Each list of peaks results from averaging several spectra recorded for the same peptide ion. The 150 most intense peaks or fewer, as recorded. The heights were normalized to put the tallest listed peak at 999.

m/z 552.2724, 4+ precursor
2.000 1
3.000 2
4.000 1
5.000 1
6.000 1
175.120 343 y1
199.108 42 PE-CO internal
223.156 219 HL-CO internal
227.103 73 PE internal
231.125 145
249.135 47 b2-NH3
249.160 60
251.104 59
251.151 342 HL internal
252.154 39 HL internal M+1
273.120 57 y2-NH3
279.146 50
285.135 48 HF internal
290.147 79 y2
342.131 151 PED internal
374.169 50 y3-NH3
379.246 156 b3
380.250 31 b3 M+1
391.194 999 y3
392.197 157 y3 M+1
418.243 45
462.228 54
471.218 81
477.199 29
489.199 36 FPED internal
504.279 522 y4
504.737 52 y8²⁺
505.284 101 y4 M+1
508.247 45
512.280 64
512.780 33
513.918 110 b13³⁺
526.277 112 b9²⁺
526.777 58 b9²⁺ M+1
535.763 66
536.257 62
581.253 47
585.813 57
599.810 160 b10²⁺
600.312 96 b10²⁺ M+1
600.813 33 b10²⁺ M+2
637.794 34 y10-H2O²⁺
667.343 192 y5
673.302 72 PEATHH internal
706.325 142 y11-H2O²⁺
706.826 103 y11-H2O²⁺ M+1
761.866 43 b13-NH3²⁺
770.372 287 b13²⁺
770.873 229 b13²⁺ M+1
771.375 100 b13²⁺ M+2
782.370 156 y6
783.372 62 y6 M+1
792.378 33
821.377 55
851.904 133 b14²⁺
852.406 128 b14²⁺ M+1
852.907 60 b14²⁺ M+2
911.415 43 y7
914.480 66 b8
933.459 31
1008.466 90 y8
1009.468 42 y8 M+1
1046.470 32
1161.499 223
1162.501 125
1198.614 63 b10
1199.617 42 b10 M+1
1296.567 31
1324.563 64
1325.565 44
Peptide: KHLPEATHHFPEDYITDR
Certainty: firm, 99%
PTMs: none | Elemental formula: C99H144N28O30 | Calculated monoisotopic mass: 2205.0603 Da | Source protein: GTPase Era (era, P06616) | Species: Escherichia coli

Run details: The sample originates from Escherichia coli. Dissociation method: HCD.